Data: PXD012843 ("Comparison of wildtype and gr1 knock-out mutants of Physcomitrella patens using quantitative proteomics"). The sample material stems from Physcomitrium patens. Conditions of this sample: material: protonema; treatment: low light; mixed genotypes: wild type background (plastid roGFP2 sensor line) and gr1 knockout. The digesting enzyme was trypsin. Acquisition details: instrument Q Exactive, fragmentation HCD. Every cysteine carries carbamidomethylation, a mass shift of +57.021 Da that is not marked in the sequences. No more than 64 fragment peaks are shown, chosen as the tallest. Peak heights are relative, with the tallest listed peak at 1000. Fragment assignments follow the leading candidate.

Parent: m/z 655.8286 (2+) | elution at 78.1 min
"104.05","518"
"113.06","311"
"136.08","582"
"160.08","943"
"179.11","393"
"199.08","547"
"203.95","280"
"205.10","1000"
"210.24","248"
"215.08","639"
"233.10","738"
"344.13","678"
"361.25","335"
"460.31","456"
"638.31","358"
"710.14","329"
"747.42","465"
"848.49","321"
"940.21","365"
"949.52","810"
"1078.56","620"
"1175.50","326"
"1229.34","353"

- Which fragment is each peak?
    361.25 y3 +TLK
  460.31 y4 +V
  747.42 y7 +TGE
  949.52 y9 +TT
  1078.56 y10 +E
  233.10 b2 +MT
  215.08 b2-H2O
  344.13 b3-H2O
  205.10 a2
  104.05 imm(M)

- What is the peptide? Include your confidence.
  {"MTETTTGEVTLK": 0.99}

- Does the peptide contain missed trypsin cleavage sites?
  None.

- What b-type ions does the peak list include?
  b2.

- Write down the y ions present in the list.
  y3, y4, y7, y9 and y10.

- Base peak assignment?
  m/z 205.10 is due to a2, that is, the first 2 residues (MT), charge 1+, minus CO.